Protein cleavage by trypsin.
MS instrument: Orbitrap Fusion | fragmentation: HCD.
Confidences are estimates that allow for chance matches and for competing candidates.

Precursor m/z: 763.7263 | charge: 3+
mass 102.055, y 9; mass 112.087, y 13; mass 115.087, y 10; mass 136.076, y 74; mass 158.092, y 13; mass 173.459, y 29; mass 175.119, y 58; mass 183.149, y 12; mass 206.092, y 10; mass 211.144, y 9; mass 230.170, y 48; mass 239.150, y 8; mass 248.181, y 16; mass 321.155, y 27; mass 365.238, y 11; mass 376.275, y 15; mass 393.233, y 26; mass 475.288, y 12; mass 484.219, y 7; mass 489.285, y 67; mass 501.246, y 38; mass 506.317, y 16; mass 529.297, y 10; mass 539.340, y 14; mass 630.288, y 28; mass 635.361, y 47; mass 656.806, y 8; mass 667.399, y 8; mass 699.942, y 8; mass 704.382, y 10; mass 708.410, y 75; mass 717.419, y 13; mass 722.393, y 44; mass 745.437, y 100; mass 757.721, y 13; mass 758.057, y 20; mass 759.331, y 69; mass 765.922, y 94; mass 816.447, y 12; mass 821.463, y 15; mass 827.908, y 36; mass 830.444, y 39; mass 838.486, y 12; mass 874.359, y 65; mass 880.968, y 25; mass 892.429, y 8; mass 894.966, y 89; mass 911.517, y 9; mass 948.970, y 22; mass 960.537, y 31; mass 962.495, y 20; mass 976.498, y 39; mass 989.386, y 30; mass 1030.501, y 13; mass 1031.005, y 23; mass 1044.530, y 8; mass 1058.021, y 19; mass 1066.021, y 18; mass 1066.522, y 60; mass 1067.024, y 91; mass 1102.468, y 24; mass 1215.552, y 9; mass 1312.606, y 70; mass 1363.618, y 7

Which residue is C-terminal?
R = arginine.

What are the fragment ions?
y1 at 175.12; y3 at 501.25; y4 at 630.29; y5 at 759.33; y6 at 874.36; y7 at 989.39; y8 at 1102.47; y9 at 1215.55; y10 at 1312.61; y10 2+ at 656.81; y13 2+ at 827.91; y14 2+ at 892.43; y15 2+ at 948.97; b1 at 393.23; b2 at 506.32; b3 at 635.36; b4 at 722.39; b5 at 821.46; b6 2+ at 489.29; b10 2+ at 708.41; b11 2+ at 765.92; b12 2+ at 830.44; b13 2+ at 894.97; b14 2+ at 976.50; b15 2+ at 1058.02; y1-NH3 at 158.09; y2-NH3 at 321.16; y3-NH3 at 484.22; b4-H2O at 704.38; b6-NH3 at 960.54; b7-NH3 2+ at 529.30; a1 at 365.24; parent-H2O 3+ at 757.72; parent-NH3 3+ at 758.06; int PL-CO at 183.15; int PL at 211.14; E immonium at 102.06; R-NH3 immonium at 112.09; Y immonium at 136.08; whole tag at 230.17

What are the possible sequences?
  (tmt)-YLESVRPLLDDEEYYR - firm

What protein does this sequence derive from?
Carnitine O-palmitoyltransferase 1, muscle isoform (CPT1B, Q92523), residues 188 to 203.

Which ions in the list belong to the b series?
b1, b2, b3, b4, b5, b6, b10, b11, b12, b13, b14 and b15.

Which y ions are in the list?
y1, y3, y4, y5, y6, y7, y8, y9, y10, y13, y14 and y15.

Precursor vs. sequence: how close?
The m/z should be 763.7249 in theory, so the error is +1.9 ppm.